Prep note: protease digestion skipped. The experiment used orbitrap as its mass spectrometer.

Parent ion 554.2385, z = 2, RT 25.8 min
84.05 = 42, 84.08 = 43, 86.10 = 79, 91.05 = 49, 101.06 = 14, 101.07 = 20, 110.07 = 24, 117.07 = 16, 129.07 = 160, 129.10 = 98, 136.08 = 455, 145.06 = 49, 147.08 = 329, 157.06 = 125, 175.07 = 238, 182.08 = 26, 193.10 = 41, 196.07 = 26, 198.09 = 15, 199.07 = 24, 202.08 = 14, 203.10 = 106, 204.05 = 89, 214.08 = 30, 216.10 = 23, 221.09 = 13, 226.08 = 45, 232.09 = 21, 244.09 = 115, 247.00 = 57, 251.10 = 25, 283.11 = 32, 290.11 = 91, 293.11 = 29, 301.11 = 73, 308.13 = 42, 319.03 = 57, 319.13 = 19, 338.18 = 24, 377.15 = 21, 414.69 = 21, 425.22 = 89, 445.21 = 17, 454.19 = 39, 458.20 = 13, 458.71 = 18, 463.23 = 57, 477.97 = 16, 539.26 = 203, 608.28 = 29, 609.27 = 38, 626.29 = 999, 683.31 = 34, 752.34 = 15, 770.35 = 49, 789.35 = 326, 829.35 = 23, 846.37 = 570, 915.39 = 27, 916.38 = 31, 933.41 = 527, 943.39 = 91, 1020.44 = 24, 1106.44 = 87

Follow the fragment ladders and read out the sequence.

The 2+ precursor ion, m/z 554.2385, has neutral mass 1106.462 Da.

y ions: C-terminus first, starting mass water plus a proton (19.018):
y1 182.08: +163.06 = Y
y2 338.18: +156.10 = R
y3 425.22: +87.04 = S
y4 539.26: +114.04 = N
y5 626.29: +87.03 = S
y6 789.35: +163.06 = Y
y7 846.37: +57.02 = G
y8 933.41: +87.04 = S
y9 1020.44: +87.03 = S
Gap between the last y ion and the whole peptide (MH+): 87.03 = S

From the N-terminus, the b series, with one proton (1.007) as its origin:
b2 175.07: +174.06 = possibly A + C, or S + S (order not shown)
b4 319.13: +144.06 = possibly G + S (order not shown)

The peptide in the match is SSSGYSNSRY, at 1106.463 Da by calculation.

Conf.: almost certain
Identified fragments: 626.29 y5; 846.37 y7; 933.41 y8; 136.08 immonium Y; 147.08 a2; 789.35 y6; 175.07 b2; 539.26 y4; 157.06 b2-H2O; 244.09 b3-H2O; 290.11 internal SGY-H2O; 425.22 y3; 301.11 b4-H2O; 145.06 internal SG; 308.13 internal SGY; 193.10 internal GY-CO; 609.27 y5-NH3; 916.38 y8-NH3; 214.08 internal SSG-H2O; 608.28 y5-H2O; 915.39 y8-H2O; 182.08 y1; 251.10 internal YS; 338.18 y2; 1020.44 y9; 829.35 y7-NH3; 414.69 y7-H2O^2+; 232.09 internal SSG; 319.13 b4; 445.21 internal SNSR; 117.07 internal SG-CO; 202.08 internal SN; 221.09 internal GY; 458.20 y8-H2O^2+